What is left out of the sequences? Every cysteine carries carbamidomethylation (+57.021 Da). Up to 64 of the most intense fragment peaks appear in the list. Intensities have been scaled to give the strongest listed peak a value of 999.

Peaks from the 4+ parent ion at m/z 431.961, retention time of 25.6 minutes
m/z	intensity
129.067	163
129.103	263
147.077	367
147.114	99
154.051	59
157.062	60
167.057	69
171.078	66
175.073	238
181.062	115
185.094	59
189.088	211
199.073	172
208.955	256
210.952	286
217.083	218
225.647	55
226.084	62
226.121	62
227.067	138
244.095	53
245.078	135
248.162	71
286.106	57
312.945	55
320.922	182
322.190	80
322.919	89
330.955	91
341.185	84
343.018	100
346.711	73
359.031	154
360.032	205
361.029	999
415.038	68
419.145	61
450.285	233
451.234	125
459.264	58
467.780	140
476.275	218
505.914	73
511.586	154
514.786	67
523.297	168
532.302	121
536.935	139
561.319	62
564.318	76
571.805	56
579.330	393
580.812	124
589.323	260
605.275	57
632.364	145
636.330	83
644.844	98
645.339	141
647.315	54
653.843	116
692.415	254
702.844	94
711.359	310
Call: SSEDENENKIEFRK (very strong, 99%)
PTMs: none; Elemental formula: C71H113N21O29; Intensity explained: 39%; Protein match: BTB/POZ domain-containing protein KCTD3 (KCTD3, Q9Y597); Position in protein: 742-755; Residues the ladder does not order: N8-K9, F12-R13
Explained peaks: 129.103: y1-H2O | 147.077: a2 | 147.114: y1 | 157.062: b2-H2O | 175.073: b2 | 225.647: y3^2 | 286.106: b3-H2O | 346.711: y5^2 | 419.145: b4 | 450.285: y3 | 459.264: y7-NH3^2 | 467.780: y7^2 | 523.297: y8-H2O^2 | 532.302: y8^2 | 561.319: y4-H2O | 579.330: y4 | 580.812: y9-NH3^2 | 589.323: y9^2 | 644.844: y10-H2O^2 | 653.843: y10^2 | 692.415: y5 | 702.844: y11-NH3^2 | 711.359: y11^2

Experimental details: The biological source of the sample is Homo sapiens. Cleavage enzyme: trypsin. MS2 fragmentation method: HCD.